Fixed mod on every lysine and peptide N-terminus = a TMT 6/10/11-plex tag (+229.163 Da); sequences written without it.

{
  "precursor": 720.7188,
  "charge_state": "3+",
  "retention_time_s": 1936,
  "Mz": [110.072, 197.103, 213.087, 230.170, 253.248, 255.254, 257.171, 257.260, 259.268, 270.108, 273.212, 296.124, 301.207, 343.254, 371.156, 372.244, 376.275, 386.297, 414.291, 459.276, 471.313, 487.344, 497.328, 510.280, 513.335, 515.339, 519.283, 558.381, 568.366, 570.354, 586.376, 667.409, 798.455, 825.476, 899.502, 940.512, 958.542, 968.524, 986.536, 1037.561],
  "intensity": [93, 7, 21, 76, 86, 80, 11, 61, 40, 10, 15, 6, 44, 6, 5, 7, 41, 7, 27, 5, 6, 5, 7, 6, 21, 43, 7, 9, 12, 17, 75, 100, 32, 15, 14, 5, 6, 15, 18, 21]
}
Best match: ALTAPDTSHPN(+0.98)GTPGHK
Conf.: confident
Other possibilities: none
Calculated monoisotopic mass: 2159.1377 Da; Backbone bonds with an ion: 14 of 16; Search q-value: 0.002; Protein's organism: Pisum sativum; Neutral mass: 2159.135 Da
Fragment annotation: 376.28: y1; 513.34: y2; 257.17: y2(2+); 570.35: y3; 667.41: y4; 825.48: y6; 940.51: y7; 1037.56: y8; 519.28: y8(2+); 301.21: b1; 414.29: b2; 515.34: b3; 586.38: b4; 798.46: b6; 899.50: b7; 986.54: b8; 510.28: y8-18(2+); 497.33: b3-18; 568.37: b4-18; 968.52: b8-18; 273.21: a1; 386.30: a2; 487.34: a3; 558.38: a4; 958.54: a8; 213.09: int. PD; 270.11: int. PN(+0.98)G; 371.16: int. PN(+0.98)GT; 110.07: imm(H); 230.17: intact tag

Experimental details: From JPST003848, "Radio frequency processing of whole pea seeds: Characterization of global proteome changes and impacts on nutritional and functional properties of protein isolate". The sample is from Lathyrus oleraceus subsp. oleraceus. Recorded for this sample: material: seed protein isolate. Digestion: trypsin. Mass spectrometer used: Q Exactive.